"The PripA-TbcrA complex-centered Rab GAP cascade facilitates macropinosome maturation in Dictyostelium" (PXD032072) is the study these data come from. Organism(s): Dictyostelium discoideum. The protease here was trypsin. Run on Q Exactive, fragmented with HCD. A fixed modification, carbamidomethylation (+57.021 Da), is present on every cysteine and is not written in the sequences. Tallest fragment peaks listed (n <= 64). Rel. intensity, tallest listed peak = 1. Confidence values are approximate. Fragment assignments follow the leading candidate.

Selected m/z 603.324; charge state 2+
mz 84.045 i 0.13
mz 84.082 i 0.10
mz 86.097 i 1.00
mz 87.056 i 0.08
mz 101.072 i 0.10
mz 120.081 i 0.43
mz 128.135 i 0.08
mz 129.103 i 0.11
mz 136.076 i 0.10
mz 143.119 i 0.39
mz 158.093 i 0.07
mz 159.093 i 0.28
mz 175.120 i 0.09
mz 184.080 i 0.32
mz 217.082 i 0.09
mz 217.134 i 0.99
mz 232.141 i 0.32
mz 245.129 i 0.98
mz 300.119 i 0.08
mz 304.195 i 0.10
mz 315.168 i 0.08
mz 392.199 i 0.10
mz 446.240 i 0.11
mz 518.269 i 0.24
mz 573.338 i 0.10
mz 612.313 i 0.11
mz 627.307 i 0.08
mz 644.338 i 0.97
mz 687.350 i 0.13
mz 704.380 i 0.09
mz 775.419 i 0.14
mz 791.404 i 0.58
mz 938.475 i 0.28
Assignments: 446.240: y4; 644.338: y6 +PT; 791.404: y7 +F; 938.475: y8 +F; 518.269: y9 2+ +P; 129.103: y1-H2O; 315.168: y3-NH3; 627.307: y6-NH3; 143.119: a2; 217.134: int PF-CO; 245.129: int PF; 392.199: int PFF; 84.045: Imm-Q-NH3; 84.082: Imm-K-NH3; 86.097: Imm-L/I; 87.056: Imm-N; 101.072: Imm-Q; 120.081: Imm-F
Top candidate: GIPFFPTNQGK, probability 99%
Modifications: none
Bond coverage: 5 of 10
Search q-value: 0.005
Protein: Uncharacterized protein (DDB_G0288847, Q54IC2)
Residues whose order the peaks leave open: G1-I2, P6-T7, N8-K11